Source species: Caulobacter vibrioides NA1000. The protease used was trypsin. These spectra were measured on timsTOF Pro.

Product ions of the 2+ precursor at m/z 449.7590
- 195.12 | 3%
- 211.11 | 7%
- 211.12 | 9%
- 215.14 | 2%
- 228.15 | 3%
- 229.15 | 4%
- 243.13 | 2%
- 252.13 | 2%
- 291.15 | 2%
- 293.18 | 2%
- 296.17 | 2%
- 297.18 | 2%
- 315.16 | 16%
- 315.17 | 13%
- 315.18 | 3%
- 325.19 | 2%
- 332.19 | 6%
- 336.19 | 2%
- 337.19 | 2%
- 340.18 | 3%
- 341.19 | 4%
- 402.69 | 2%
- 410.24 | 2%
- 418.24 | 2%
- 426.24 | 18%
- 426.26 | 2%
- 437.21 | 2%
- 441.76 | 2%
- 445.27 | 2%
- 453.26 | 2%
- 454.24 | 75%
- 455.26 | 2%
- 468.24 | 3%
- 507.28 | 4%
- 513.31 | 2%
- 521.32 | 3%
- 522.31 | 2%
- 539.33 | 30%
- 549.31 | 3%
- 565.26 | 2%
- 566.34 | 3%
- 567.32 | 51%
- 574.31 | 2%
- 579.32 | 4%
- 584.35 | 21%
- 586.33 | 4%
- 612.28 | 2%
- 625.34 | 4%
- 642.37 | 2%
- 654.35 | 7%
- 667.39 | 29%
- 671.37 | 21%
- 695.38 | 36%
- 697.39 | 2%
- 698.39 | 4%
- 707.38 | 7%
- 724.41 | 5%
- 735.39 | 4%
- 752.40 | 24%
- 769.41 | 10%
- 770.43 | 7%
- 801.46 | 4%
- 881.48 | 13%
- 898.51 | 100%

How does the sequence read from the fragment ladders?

Neutral mass 897.503 Da (precursor m/z 449.7590, 2+).

y series, C-terminal residue first, counted from water plus a proton (19.018):
y 332.19: +313.17 = a stretch of undetermined residues
y 445.27: +113.08 = L/I
y 574.31: +129.04 = E
y 671.37: +97.06 = P
Going from the last y ion to the whole peptide (MH+): 227.14 = tentatively A + R, or L/I + N, or Q + V, order unknown

b series, read from the N-terminus, starting from a proton (1.007):
b2 228.15: +227.14 = tentatively A + R, or L/I + N, or Q + V, order unknown
b3 325.19: +97.04 = P
b4 454.24: +129.05 = E
b5 567.32: +113.08 = L/I
b6 695.38: +128.06 = Q
b7 752.40: +57.02 = G
From: last b ion; to: whole peptide (MH+ - H2O); difference: 128.10 = K

What the steps support is <227.14>PELQGK; they leave the rest open. Leu and Ile weigh the same, so both are written L.

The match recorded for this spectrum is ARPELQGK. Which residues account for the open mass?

Gap 227.14 -> AR (227.138)
Its calculated mass is 897.503 Da, and the precursor gives 897.503.

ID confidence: 0.99
Peak identities:
898.51 precursor+
454.24 b4+
567.32 b5+
695.38 b6+
539.33 a5+
667.39 a6+
752.40 b7+
671.37 y6+
426.24 a4+
315.17 y3-NH3+
211.12 b2-NH3+
654.35 y6-NH3+
332.19 y3+
724.41 a7+
735.39 b7-NH3+
228.15 b2+
468.24 int PELQ
549.31 b5-H2O+
340.18 int PEL
325.19 b3+
445.27 y4+
574.31 y5+
437.21 b4-NH3+
215.14 int EL-CO
336.19 y6++
243.13 int EL